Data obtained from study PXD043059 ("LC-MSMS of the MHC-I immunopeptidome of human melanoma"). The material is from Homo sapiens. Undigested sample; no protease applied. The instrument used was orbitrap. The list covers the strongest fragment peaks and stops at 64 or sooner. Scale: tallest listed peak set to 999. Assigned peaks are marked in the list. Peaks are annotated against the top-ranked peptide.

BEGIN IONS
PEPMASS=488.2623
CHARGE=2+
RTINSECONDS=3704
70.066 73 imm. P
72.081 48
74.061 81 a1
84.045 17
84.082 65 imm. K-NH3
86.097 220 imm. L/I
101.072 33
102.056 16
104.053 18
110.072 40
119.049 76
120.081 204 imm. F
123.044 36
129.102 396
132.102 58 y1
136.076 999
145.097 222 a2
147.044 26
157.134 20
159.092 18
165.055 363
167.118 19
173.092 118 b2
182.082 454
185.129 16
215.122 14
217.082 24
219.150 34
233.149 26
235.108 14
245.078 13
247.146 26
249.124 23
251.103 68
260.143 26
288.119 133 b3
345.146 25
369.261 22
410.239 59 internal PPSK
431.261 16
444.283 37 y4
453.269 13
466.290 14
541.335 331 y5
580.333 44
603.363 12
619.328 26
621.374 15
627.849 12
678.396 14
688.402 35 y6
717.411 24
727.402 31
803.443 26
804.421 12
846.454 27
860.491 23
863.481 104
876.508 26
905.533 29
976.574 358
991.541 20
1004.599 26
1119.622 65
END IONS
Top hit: TADFPPSKL, secure
Modified residues: none; Calculated monoisotopic mass: 974.5073 Da; Error: +2.8 ppm; Intensity explained: 30%; Bond coverage: 5 of 8; Protein match: Intraflagellar transport protein 57 homolog (IFT57, Q9NWB7); Precursor neutral mass: 974.510 Da; Residues whose order the peaks leave open: T1-A2, P6-K8